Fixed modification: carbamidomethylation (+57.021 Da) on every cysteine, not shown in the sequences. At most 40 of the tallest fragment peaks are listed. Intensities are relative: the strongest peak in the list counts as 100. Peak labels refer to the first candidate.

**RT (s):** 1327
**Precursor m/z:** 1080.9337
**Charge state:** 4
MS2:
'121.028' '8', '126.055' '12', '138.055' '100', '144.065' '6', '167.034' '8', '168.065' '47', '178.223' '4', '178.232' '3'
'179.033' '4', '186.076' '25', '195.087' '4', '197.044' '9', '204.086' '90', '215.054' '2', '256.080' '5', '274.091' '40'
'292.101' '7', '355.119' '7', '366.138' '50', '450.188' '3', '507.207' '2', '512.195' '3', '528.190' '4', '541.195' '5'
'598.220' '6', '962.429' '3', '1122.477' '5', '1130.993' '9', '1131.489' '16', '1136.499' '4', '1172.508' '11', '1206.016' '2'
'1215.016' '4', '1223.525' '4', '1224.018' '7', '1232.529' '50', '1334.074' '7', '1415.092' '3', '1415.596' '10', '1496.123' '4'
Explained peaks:
138.055 ox HexNAc fragment
204.086 ox HexNAc
1232.529 Y1^2
366.138 ox HexHexNAc
168.065 ox HexNAc-2H2O
274.091 ox NeuAc-H2O
186.076 ox HexNAc-H2O
1131.489 Y0^2 isotope
1415.596 Y3^2 isotope
1130.993 Y0^2
1334.074 Y2^2
355.119 b3
292.101 ox NeuAc
144.065 ox HexNAc fragment
598.220 b5
541.195 b4
1496.123 Y4^2
195.087 b2
528.190 ox Hex2HexNAc
1415.092 Y3^2
512.195 ox HexHexNAcFuc
Candidates:
1. GHCWGPGPTQCVN(HexNAc4Hex5Fuc1NeuAc1)CSQFLR: fairly confident, 90%
PTMs: an N-glycan of composition HexNAc4Hex5Fuc1NeuAc1 on N13
Molecular formula: C174H270N36O85S3
Calculated monoisotopic mass: 4319.7074 Da
Precursor error: -0.4 ppm
Intensity explained: 84%
Backbone bonds with an ion: 4 of 18
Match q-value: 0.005
Protein match: Receptor tyrosine-protein kinase erbB-2 (ERBB2, P04626)
Observed mass: 4319.706 Da
Residues the ladder does not order: G1-H2, P6-R19

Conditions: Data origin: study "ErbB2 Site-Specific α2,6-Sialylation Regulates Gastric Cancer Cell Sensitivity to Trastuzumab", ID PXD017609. Organism(s): Homo sapiens. Experimental condition: material: ErbB2 immunoprecipitate, gel band. The peptides result from digestion with trypsin. Mass spectrometer Orbitrap Fusion, fragmentation HCD.